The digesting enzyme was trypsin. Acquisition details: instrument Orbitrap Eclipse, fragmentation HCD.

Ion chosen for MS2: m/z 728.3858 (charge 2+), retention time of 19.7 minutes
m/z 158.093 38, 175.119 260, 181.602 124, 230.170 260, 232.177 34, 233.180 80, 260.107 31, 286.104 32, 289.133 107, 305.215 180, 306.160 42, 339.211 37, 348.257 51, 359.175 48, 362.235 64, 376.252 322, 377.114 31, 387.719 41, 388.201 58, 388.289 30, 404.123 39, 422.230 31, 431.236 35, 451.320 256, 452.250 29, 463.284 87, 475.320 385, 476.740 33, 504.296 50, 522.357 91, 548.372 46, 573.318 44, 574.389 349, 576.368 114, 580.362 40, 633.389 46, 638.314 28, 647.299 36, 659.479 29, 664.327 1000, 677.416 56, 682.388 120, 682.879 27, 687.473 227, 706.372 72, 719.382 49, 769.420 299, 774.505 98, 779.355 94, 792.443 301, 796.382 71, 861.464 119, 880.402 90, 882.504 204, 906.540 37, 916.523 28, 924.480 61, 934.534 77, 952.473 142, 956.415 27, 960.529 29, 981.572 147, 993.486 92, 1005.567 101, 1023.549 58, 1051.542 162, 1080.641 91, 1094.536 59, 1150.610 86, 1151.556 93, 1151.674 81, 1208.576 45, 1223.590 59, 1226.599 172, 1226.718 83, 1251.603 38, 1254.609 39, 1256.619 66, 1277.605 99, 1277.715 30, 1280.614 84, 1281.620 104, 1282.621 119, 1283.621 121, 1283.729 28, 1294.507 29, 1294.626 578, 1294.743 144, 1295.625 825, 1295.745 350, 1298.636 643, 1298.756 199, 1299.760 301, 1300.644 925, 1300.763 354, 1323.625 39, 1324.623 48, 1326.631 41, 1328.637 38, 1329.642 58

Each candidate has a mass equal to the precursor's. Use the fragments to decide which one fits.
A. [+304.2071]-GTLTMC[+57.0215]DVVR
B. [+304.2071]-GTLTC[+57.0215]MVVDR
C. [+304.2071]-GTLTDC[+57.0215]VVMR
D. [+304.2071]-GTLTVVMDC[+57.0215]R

C: [+304.2071]-GTLTDC[+57.0215]VVMR. Count the b and y ions that match: 9 for A, 9 for B, 16 for C and 9 for D.

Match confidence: 0.99
Assignments:
  158.09 y(1)-NH3
  175.12 y(1)
  289.13 y(2)-NH3
  305.22 tag ion
  306.16 y(2)
  359.18 C[+57.0215]VV internal
  362.24 b(1)
  377.11 TDC[+57.0215] internal
  388.20 y(3)-NH3
  463.28 b(2)
  504.30 y(4)
  548.37 a(3)
  576.37 b(3)
  647.30 y(5)-NH3
  664.33 y(5)
  677.42 b(4)
  719.38 parent-H2O++
  779.36 y(6)
  792.44 b(5)
  880.40 y(7)
  924.48 a(6)
  952.47 b(6)
  993.49 y(8)
  1023.55 a(7)
  1051.54 b(7)
  1094.54 y(9)
  1150.61 b(8)